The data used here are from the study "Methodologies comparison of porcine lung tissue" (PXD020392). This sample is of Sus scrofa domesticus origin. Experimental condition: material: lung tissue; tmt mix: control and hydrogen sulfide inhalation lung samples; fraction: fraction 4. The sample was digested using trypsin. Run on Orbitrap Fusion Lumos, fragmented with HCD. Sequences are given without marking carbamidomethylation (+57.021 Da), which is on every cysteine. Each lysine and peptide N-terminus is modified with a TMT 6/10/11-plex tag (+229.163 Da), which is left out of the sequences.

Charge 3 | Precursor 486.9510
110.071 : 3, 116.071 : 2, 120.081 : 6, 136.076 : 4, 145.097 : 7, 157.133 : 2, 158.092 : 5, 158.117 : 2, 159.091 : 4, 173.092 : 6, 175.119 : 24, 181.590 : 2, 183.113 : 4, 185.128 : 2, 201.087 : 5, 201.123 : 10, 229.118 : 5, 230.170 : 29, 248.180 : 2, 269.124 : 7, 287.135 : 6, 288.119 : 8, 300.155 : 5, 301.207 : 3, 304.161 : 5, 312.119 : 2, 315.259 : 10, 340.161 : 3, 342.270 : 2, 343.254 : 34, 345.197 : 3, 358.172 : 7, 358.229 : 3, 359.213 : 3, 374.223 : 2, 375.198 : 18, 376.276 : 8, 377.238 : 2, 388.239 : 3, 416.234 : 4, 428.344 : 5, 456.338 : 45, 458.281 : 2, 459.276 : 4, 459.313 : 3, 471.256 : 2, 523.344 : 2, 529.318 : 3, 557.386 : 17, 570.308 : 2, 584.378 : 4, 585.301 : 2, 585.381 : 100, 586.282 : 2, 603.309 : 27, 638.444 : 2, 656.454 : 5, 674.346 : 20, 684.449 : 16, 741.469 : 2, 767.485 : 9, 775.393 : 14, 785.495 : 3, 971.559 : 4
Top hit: LLEVTADLAER, probability 99%
Chemical formula: C61[13C]4H112N15[15N]O21 | Calculated monoisotopic mass: 1457.8292 Da | Explained intensity: 83% | Cleavages seen: 10 of 10 | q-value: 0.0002 | Neutral mass: 1457.831 Da | Stretches of unproven order: none
Peak labels: 175.119 [y1], 304.161 [y2], 375.198 [y3], 603.309 [y5], 674.346 [y6], 775.393 [y7], 343.254 [b1], 456.338 [b2], 585.381 [b3], 684.449 [b4], 785.495 [b5], 971.559 [b7], 158.092 [y1-NH3], 287.135 [y2-NH3], 358.172 [y3-NH3], 471.256 [y4-NH3], 585.301 [y5-H2O], 586.282 [y5-NH3], 767.485 [b5-H2O], 315.259 [a1], 428.344 [a2], 557.386 [a3], 656.454 [a4], 145.097 [TA-CO internal], 157.133 [LA-CO internal], 173.092 [TA internal], 183.113 [VT-H2O internal], 185.128 [LA internal], 201.087 [AE internal], 201.123 [VT internal], 229.118 [EV internal], 288.119 [TAD internal], 300.155 [ADL internal], 230.170 [whole tag]